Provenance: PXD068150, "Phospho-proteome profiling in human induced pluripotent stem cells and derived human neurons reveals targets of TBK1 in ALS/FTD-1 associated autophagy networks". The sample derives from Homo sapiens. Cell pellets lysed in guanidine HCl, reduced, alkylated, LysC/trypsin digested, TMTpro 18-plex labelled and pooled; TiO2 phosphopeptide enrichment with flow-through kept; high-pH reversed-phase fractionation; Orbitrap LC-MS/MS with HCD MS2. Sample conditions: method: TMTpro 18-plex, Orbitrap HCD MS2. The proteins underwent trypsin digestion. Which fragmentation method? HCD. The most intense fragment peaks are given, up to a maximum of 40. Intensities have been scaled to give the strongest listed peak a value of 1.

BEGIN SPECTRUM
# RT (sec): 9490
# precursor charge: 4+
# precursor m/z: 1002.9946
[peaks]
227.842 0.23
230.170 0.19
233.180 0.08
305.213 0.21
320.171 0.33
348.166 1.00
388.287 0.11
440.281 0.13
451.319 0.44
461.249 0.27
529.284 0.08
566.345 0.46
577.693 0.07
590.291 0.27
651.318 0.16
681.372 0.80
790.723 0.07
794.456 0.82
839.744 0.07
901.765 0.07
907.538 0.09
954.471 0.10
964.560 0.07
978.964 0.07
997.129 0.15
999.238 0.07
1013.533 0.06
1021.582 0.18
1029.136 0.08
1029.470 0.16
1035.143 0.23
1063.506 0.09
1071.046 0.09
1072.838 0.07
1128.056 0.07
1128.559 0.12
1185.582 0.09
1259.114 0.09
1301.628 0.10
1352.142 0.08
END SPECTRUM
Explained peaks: 451.319 is y1+; 566.345 is y2+; 681.372 is y3+; 794.456 is y4+; 907.538 is y5+; 964.560 is y6+; 1021.582 is y7+; 529.284 is b6++; 1301.628 is b8+; 651.318 is b8++; 1128.056 is b13++; 348.166 is int(N[Ammonia-loss]HL); 305.213 is intact tag; 1128.559 is b13++ 13C
Possible identities:
- [TMTpro]-IN[Ammonia-loss]HLEYEDQYK[TMTpro]DDNFGEGNDGGILDDK[TMTpro], 0.35
- anything else, 0.65
Measured neutral mass: 4007.949 Da